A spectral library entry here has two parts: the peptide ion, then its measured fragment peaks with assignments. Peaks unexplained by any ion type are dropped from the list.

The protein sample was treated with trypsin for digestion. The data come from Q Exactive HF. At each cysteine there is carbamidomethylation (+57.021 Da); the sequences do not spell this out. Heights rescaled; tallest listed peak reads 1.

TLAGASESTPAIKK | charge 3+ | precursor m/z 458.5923
(129.066 0.06) = internal AG,
(129.102 0.12) = y1-H2O,
(130.086 0.03) = y1-NH3,
(141.066 0.04) = internal AS-H2O,
(147.113 0.08) = y1,
(159.076 0.03) = internal AS,
(169.097 0.04) = internal PA,
(187.144 1.00) = a2,
(189.087 0.03) = internal ST,
(199.071 0.04) = internal SE-H2O,
(200.103 0.05) = internal AGA,
(215.139 0.25) = b2,
(216.098 0.03) = internal GAS,
(217.082 0.05) = internal SE,
(242.186 0.03) = internal IK,
(275.207 0.11) = y2,
(278.694 0.06) = y5++,
(282.181 0.06) = internal PAI,
(287.135 0.03) = internal AGAS,
(388.291 0.04) = y3,
(410.275 0.05) = internal PAIK,
(471.766 0.04) = y9-H2O++,
(480.772 0.13) = y9++,
(507.285 0.03) = y10-H2O++,
(516.290 0.07) = y10++,
(535.795 0.03) = y11-H2O++,
(544.800 0.16) = y11++,
(556.381 0.33) = y5,
(571.313 0.06) = y12-H2O++,
(580.319 0.37) = y12++,
(636.861 0.03) = y13++,
(657.428 0.10) = y6,
(744.460 0.28) = y7,
(873.502 0.14) = y8,
(960.535 0.17) = y9
P(correct): 0.99

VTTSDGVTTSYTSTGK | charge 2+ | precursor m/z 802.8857
(129.102 0.02) = y1-H2O,
(161.092 0.03) = internal TS-CO,
(171.076 0.04) = internal TS-H2O,
(173.128 0.16) = a2,
(183.113 0.11) = b2-H2O,
(185.092 0.04) = internal TT-H2O,
(189.086 0.04) = internal TS,
(201.123 0.16) = b2,
(203.102 0.03) = internal TT,
(204.134 0.07) = y2,
(272.124 0.04) = internal DGV,
(284.160 0.16) = b3-H2O,
(286.103 0.06) = internal TSD-H2O,
(304.114 0.05) = internal TSD,
(305.181 0.08) = y3,
(359.155 0.03) = internal SDGV,
(361.135 0.03) = internal TSDG,
(371.191 0.06) = b4-H2O,
(392.213 0.12) = y4,
(405.161 0.04) = internal TTSD,
(486.219 0.06) = b5-H2O,
(493.261 0.16) = y5,
(504.230 0.05) = b5,
(533.255 0.04) = a6,
(543.240 0.10) = b6-H2O,
(561.250 0.06) = b6,
(632.324 0.04) = a7,
(642.309 0.05) = b7-H2O,
(656.324 0.13) = y6,
(660.320 0.04) = b7,
(693.821 0.07) = y14-H2O++,
(702.827 0.03) = y14++,
(743.355 0.21) = y7,
(793.881 0.02) = p-H2O++,
(826.393 0.03) = y8-H2O,
(844.402 0.29) = y8,
(927.443 0.06) = y9-H2O,
(945.450 1.00) = y9,
(1044.520 0.12) = y10,
(1101.539 0.41) = y11,
(1198.557 0.03) = y12-H2O,
(1216.566 0.29) = y12,
(1285.589 0.02) = y13-H2O,
(1303.599 0.27) = y13,
(1386.634 0.03) = y14-H2O,
(1404.647 0.25) = y14,
(1505.688 0.03) = y15
P(correct): 0.99